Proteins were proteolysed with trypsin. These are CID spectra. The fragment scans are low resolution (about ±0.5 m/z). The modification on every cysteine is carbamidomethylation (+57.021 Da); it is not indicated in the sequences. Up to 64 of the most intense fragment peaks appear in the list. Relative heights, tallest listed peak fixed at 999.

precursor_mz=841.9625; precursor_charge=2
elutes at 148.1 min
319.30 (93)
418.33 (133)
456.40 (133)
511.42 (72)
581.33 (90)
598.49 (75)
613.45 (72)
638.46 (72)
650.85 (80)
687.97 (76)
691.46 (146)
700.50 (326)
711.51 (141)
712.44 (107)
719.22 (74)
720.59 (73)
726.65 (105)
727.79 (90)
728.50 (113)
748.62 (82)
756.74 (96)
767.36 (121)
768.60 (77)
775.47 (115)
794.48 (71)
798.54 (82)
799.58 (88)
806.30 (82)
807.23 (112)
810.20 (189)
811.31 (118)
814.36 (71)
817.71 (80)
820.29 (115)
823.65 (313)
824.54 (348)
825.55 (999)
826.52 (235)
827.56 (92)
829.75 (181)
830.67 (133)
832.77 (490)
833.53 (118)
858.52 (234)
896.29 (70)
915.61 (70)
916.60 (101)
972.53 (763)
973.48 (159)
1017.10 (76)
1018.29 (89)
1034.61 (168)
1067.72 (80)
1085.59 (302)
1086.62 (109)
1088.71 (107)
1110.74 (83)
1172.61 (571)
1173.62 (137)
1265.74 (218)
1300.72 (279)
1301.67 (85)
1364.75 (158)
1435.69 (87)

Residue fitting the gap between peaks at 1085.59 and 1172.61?
The gap comes to 87.02. The residue that fits is serine (S), residue mass 87.03.

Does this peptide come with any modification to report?
Yes, namely oxidation on M8.

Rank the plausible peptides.
GIIVQSLM(ox)PFYVATK, firm, 99%

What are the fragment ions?
- y7, 825.55
- y8, 972.53
- y10, 1172.61
- precursor-18^2+, 832.77
- y12^2+, 700.50
- y9, 1085.59
- y11, 1300.72
- y7 iso1, 826.52
- b8, 858.52
- b11, 1265.74
- y8 iso1, 973.48
- b12, 1364.75
- b7, 711.51
- y10 iso1, 1173.62
- y4, 418.33
- y6, 728.50
- y9 iso1, 1086.62
- y3, 319.30
- y5 or b6-17, 581.33
- b13, 1435.69
- y11 iso1, 1301.67
- y11^2+, 650.85
- y9-18, 1067.72
- b6, 598.49
- b5, 511.42

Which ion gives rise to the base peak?
Identity of m/z 825.55: y7 - the last 7 residues (PFYVATK), charge 1+.

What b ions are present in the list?
b5, b6, b7, b8, b11, b12 and b13.

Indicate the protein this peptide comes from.
Inactive hydroxysteroid dehydrogenase-like protein 1 (CGI_10001310, K1PEM6), residues 302 to 316.